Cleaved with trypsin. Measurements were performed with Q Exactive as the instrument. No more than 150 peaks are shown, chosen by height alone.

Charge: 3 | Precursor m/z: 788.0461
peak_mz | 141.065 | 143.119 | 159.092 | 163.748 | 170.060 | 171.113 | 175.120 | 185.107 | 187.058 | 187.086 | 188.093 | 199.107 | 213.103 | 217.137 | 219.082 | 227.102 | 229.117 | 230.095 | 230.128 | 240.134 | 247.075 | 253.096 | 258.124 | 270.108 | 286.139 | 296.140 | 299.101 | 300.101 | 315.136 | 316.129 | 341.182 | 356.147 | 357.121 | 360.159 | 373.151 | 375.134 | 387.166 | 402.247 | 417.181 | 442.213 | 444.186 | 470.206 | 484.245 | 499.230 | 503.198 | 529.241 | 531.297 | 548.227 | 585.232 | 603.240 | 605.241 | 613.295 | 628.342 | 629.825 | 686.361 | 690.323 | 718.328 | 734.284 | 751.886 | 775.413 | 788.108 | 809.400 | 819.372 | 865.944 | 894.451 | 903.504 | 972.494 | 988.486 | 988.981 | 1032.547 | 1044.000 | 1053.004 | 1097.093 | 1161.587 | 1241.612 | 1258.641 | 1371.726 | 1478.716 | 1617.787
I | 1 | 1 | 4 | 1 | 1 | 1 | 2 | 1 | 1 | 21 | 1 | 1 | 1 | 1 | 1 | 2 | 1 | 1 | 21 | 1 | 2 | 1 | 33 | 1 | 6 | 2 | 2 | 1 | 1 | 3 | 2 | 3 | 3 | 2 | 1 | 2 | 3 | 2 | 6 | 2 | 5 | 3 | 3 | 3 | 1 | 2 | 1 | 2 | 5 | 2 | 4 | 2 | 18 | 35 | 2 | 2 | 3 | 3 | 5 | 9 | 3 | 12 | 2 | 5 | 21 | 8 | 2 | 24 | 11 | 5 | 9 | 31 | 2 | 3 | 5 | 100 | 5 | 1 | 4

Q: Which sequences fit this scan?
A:
* AWEGMGIDMIPEEKFPELNR | high

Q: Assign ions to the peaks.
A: internal GI-CO at 143.12 | immonium W at 159.09 | internal GI at 171.11 | y(1) at 175.12 | internal PE-CO at 199.11 | internal DM-CO at 219.08 | internal PE at 227.10 | internal ID at 229.12 | a(2) at 230.13 | internal DM at 247.08 | b(2) at 258.12 | internal GID at 286.14 | internal WE at 316.13 | internal PEE at 356.15 | internal IDM at 360.16 | internal WEG at 373.15 | internal EGMG at 375.13 | b(3) at 387.17 | y(3) at 402.25 | internal MGID at 417.18 | b(4) at 444.19 | y(5) at 628.34 | y(10)²⁺ at 629.83 | y(11)²⁺ at 686.36 | y(12)²⁺ at 751.89 | y(6) at 775.41 | y(13)²⁺ at 809.40 | y(14)²⁺ at 865.94 | y(15)²⁺ at 894.45 | y(7) at 903.50 | y(17)²⁺ at 988.49 | y(17)²⁺ isotope at 988.98 | y(8) at 1032.55 | y(18)-H2O²⁺ at 1044.00 | y(18)²⁺ at 1053.00 | y(9) at 1161.59 | y(10)-NH3 at 1241.61 | y(10) at 1258.64 | y(11) at 1371.73 | y(13) at 1617.79

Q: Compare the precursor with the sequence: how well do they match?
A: From the calculated m/z, 788.0451, an error of +1.3 ppm follows.